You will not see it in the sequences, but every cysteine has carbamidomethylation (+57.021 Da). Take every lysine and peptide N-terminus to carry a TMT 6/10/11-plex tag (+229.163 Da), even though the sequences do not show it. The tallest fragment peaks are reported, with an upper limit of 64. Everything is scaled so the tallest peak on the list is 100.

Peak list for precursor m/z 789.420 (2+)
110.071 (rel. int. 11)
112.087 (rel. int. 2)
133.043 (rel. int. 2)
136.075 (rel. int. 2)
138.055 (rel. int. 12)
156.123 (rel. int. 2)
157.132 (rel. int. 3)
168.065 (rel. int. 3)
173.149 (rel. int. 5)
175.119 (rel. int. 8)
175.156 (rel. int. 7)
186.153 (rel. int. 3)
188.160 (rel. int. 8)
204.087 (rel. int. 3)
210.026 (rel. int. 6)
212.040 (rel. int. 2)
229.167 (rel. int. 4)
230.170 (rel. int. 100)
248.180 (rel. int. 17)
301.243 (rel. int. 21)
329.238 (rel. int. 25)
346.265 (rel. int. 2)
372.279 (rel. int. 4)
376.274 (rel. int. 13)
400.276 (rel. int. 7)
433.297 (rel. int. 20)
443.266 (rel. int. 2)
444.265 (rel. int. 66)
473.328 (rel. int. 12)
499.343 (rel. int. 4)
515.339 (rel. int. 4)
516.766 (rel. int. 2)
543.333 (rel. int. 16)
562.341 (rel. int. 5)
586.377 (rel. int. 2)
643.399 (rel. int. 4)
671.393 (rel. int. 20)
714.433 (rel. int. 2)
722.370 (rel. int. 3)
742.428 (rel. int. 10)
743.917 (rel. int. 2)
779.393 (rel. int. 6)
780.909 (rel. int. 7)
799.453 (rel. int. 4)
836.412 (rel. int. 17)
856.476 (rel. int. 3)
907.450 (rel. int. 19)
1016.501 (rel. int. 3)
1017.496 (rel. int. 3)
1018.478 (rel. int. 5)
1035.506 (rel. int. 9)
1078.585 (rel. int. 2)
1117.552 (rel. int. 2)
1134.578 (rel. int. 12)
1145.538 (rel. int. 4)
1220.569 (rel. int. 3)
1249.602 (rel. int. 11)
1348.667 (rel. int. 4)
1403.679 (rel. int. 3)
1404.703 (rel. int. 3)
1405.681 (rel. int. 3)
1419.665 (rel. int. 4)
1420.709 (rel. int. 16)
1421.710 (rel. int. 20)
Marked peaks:
y1+ +K	376.274
y2+ +G	433.297
y3+ +E	562.341
y4+ +C	722.370
y5+ +G	779.393
y6+ +G	836.412
y7+ +A	907.450
y8+ +Q	1035.506
y9+ +V	1134.578
y10+ +D	1249.602
b1+ +V	329.238
b2+ +D	444.265
b3+ +V	543.333
b4+ +Q	671.393
b5+ +A	742.428
b6+ +G	799.453
b7+ +G	856.476
b8+ +C	1016.501
b9+ +E	1145.538
y8-H2O+	1017.496
y8-NH3+	1018.478
y9-NH3+	1117.552
a1+	301.243
a3+	515.339
a4+	643.399
a5+	714.433
precursor-NH3++	780.909
imm(C(cam))	133.043
whole tag	230.170
Match: VDVQAGGCEGK
Probability correct: 99%
Monoisotopic mass: 1576.8285 Da
Explained intensity: 68%
Bond coverage: 10 of 10
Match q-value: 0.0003
Precursor neutral mass: 1576.825 Da
Order not shown by the fragments: none

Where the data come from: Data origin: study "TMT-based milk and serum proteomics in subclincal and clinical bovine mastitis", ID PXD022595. organism=Bos taurus. BCA protein assay; 35 µg protein reduced (DTT), alkylated (IAA), acetone-precipitated, trypsin-digested; TMT sixplex labelling with pooled internal standard; DDA LC-MS/MS on Q Exactive. Conditions of this sample: material: serum. The enzyme used for digestion was trypsin. The instrument used was Q Exactive.